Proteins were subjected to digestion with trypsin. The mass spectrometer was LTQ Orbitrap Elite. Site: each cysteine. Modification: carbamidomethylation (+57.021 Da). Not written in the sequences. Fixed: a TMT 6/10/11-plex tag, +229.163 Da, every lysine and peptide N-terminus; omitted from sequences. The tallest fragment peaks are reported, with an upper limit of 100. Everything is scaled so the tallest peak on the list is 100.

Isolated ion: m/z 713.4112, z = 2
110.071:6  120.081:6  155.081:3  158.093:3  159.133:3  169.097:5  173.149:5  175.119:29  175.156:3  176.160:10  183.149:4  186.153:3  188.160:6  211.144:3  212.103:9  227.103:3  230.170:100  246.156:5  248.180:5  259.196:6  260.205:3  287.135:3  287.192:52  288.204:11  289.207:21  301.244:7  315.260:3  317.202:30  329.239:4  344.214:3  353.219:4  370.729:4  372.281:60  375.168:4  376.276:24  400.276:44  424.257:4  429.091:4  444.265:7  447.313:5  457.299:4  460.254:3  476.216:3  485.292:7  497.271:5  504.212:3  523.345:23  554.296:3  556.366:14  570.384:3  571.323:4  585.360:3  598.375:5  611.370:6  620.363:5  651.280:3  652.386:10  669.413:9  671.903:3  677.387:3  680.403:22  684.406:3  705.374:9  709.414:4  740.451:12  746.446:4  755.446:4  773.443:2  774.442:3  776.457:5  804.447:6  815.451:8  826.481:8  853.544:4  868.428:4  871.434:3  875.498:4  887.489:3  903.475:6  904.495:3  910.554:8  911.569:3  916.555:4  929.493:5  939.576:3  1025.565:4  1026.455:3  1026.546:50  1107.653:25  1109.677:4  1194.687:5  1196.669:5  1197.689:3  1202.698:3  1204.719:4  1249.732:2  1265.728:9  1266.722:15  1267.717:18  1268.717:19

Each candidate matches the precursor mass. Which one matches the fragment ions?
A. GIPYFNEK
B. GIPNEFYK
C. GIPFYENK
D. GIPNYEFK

Option: D; peptide: GIPNYEFK.

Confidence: 99%
Peak annotations: immonium F 120.081, intact tag 230.170, a1 259.196, b1 287.192, a2 372.281, internal-PNY 375.168, y1 376.276, b2 400.276, internal-PNYE 504.212, y2 523.345, b4 611.370, internal-PNYEF 651.280, y3 652.386, b5 774.442, y4 815.451, b6 903.475, y5 929.493, y6 1026.546